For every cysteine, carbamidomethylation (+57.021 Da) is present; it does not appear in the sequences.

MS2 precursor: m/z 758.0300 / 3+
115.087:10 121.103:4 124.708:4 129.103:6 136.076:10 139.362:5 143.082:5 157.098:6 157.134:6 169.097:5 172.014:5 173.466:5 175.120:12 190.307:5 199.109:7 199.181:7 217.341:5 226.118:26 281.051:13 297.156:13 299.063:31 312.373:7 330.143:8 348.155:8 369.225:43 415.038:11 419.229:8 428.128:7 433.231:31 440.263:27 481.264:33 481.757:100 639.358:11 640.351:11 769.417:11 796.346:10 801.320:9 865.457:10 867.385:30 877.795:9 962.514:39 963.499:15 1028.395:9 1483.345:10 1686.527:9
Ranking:
* AAAPQAWAGPMEEPPQ(deam)AQAPPR (confidence 0.60)
* AAAPQAWAGPMEEPPQAQ(deam)APPR (confidence 0.30)
From protein: Drebrin (DBN1, Q16643); Precursor neutral mass: 2271.068 Da
Peak identities, taking the likeliest candidate: 115.087 -> a2, 143.082 -> b2, 169.097 -> int AP, 175.120 -> y1, 226.118 -> int PQ, 297.156 -> int APQ, 369.225 -> y3, 433.231 -> y8 2+, 440.263 -> y4, 481.757 -> y9 2+, 639.358 -> y6, 865.457 -> y8, 962.514 -> y9

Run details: Sample: Homo sapiens. The protease used was trypsin. Tandem mass spectra were obtained by HCD.